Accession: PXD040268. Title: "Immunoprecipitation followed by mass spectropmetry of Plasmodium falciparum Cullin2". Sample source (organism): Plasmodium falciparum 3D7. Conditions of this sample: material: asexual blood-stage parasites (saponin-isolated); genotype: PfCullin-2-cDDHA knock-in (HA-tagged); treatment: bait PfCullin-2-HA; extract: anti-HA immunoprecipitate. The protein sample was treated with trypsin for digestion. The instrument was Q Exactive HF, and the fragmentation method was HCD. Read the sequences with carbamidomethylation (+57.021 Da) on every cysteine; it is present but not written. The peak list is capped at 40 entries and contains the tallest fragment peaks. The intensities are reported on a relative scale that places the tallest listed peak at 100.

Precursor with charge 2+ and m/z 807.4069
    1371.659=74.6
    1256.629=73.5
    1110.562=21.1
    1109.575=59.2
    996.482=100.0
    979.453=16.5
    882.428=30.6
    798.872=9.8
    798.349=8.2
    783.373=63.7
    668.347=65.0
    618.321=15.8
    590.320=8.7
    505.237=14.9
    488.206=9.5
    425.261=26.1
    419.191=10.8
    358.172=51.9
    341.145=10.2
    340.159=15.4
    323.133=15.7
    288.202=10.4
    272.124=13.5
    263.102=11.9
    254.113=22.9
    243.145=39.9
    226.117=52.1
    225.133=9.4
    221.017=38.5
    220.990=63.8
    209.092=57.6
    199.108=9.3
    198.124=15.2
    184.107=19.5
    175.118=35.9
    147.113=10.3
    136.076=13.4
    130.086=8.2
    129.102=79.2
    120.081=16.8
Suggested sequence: NKDFLNVDNEHIR, near certain, 99%
Calculated mass: 1612.7958 Da; Error: +2.2 ppm; Cleavages seen: 10 of 12; From protein: Cullin-like protein, putative (PF3D7_0629800, C6KTD3); Protein positions: 16-28; Organism: Plasmodium falciparum
Matched peaks: y1 (175.118) | y2 (288.202) | y3 (425.261) | y5 (668.347) | y6 (783.373) | y7 (882.428) | y8 (996.482) | y9 (1109.575) | y10 (1256.629) | y11 (1371.659) | b2 (243.145) | b3 (358.172) | b4 (505.237) | b5 (618.321) | y8-NH3 (979.453) | b2-H2O (225.133) | b2-NH3 (226.117) | b3-H2O (340.159) | b3-NH3 (341.145) | b4-NH3 (488.206) | int DF (263.102) | Imm-F (120.081)